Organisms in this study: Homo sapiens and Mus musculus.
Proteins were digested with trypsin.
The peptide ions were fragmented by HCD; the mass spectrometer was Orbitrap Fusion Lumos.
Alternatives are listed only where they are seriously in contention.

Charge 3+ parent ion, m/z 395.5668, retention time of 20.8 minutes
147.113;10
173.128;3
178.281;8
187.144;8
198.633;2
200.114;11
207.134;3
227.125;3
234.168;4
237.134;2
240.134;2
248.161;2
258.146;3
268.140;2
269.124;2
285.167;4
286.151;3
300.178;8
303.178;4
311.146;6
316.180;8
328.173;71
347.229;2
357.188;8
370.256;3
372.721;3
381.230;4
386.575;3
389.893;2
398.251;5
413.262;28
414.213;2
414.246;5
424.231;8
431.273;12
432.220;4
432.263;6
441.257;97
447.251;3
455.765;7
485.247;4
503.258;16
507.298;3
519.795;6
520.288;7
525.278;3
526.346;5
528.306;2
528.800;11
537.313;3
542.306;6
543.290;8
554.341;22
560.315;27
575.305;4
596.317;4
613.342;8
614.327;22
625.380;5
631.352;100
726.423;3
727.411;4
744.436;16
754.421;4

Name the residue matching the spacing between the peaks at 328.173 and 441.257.
With a residue mass of 113.084, leucine or isoleucine (L/I) matches the gap of 113.084.

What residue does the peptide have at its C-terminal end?
K, that is, lysine.

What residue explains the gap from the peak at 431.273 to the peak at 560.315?
A difference of 129.042 is observed; it matches glutamate (E), residue mass 129.043.

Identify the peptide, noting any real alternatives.
[Carbamyl]-RQLLAERQK, 90%

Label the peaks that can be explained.
631.352 = y5, 441.257 = b3, 328.173 = b2, 413.262 = a3, 560.315 = y4, 614.327 = y5-NH3, 554.341 = b4, 744.436 = y6, 431.273 = y3, 200.114 = b1, 147.113 = y1, 613.342 = y5-H2O, 424.231 = b3-NH3, 357.188 = internal AER, 543.290 = y4-NH3, 316.180 = y5^2, 300.178 = a2, 455.765 = b7^2, 542.306 = y4-H2O, 311.146 = b2-NH3, 519.795 = b8^2, 526.346 = a4, 414.246 = y3-NH3, 625.380 = b5, 485.247 = internal AERQ, 727.411 = y6-NH3, 754.421 = b6, 285.167 = internal RQ, 372.721 = y6^2, 286.151 = internal ER, 447.251 = b7-NH3^2, 726.423 = y6-H2O, 537.313 = b4-NH3, 258.146 = y2-NH3, 268.140 = internal ER-H2O, 389.893 = p-NH3^3, 414.213 = internal ERQ